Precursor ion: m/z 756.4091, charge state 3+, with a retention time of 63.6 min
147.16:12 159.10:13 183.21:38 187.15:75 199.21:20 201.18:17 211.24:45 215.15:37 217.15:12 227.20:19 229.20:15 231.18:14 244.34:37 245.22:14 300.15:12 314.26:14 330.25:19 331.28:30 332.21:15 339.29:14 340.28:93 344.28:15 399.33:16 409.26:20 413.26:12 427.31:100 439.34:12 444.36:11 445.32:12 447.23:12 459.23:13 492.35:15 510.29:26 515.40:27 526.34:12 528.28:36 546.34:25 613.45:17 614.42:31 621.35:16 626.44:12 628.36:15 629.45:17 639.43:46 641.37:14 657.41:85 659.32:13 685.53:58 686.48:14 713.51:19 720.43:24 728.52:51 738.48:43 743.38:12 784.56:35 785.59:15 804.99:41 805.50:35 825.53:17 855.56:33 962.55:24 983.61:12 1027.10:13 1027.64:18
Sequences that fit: {"DVEDSLPIKESAQAVAVALSPK": "99%"}
Mods: none; Formula: C99H167N25O35; Calculated monoisotopic mass: 2266.2056 Da; Explained intensity: 46%; Bonds covered: 15 of 21; Stretches of unproven order: D1-V2, P7-A12
Interpreted peaks:
147.16: y1
187.15: a2
215.15: b2
227.20: y2-NH3
244.34: y2
314.26: y3-NH3
331.28: y3
344.28: b3
427.31: y4-NH3
444.36: y4
459.23: b4
492.35: y10++
515.40: y5
528.28: b5-H2O or y11++
546.34: b5
614.42: y6
641.37: b6-H2O
659.32: b6
685.53: y7
686.48: y7 isotope
784.56: y8
785.59: y8 isotope
804.99: y16++
855.56: y9
962.55: y19++
983.61: y10
1027.10: y20++

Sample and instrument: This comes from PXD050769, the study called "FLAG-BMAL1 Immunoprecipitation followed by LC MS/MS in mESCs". The material is from Mus musculus. Sample conditions: strain: embryonic stem cells; material: nuclear extract; genotype: FLAG-BMAL1 expressing; treatment: anti-FLAG immunoprecipitation; extract: anti-FLAG pull-down, on-bead tryptic digest. Cleavage enzyme: trypsin. Peptides were fragmented with HCD and the spectra were recorded on LTQ Orbitrap. MS2 resolution: low (0.5 m/z tolerance).